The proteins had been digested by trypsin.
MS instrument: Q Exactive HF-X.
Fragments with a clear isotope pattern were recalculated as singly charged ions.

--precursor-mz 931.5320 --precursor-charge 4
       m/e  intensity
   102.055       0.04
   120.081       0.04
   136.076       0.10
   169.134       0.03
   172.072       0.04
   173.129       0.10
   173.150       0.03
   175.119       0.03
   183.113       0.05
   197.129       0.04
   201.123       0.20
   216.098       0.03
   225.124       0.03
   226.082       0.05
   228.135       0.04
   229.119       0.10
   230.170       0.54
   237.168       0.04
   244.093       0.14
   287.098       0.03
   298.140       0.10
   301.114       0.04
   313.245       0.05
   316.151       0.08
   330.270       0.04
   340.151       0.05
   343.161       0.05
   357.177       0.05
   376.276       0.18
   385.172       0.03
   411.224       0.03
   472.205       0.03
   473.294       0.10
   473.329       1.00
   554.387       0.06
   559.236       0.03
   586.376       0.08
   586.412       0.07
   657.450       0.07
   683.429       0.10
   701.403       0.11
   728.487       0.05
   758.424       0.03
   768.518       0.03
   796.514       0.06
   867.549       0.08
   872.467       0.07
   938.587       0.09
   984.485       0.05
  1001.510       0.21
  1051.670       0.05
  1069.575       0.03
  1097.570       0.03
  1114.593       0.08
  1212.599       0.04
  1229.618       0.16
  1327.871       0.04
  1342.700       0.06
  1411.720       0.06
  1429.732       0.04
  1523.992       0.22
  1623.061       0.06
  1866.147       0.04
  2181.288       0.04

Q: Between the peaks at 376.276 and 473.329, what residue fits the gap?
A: It works out to 97.053, which fits proline (P) (residue mass 97.053).

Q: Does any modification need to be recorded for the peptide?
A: Yes, the peptide is modified: a TMT 6/10/11-plex tag on K2, a TMT 6/10/11-plex tag on K21 and a TMT 6/10/11-plex tag on K28.

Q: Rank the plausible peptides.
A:
  DK[TMT6plex]LDGNELDLSLSDLNEVPVK[TMT6plex]ELAALPK[TMT6plex] (prob. 99%)

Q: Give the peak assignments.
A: y1 = 376.276, y2 = 473.329, y2++ = 237.168, y3 = 586.412, y4 = 657.450, y5 = 728.487, y8 = 1327.871, y10 = 1523.992, y11 = 1623.061, y13 = 1866.147, y16 = 2181.288, b2 = 473.294, b3 = 586.376, b4 = 701.403, b5 = 758.424, b6 = 872.467, b7 = 1001.510, b8 = 1114.593, b9 = 1229.618, b10 = 1342.700, b11 = 1429.732, y12-H2O++ = 867.549, b7-NH3 = 984.485, b8-NH3 = 1097.570, b9-NH3 = 1212.599, b11-H2O = 1411.720, int(VP-CO) = 169.134, int(GN) = 172.072, int(LS-CO) = 173.129, int(LS-H2O) = 183.113, int(VP) = 197.129, int(LS) = 201.123, int(NE-CO) = 216.098, int(NE-H2O) = 226.082, int(LN) = 228.135, int(LD) = 229.119, int(NE) = 244.093, int(DGN) = 287.098, int(DLS-H2O) = 298.140, int(GNE) = 301.114, int(DLS) = 316.151, int(DLN) = 343.161, int(NEL) = 357.177, int(NELD) = 472.205, int(PVK[TMT6plex]) = 554.387, int(PVK[TMT6plex]E) = 683.429, int(PVK[TMT6plex]EL) = 796.514, imm E = 102.055, tag ion = 230.170

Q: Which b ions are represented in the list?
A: b2, b3, b4, b5, b6, b7, b8, b9, b10 and b11.

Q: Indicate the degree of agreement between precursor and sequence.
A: The theoretical value, m/z 931.5313, yields a relative error of +0.7 ppm.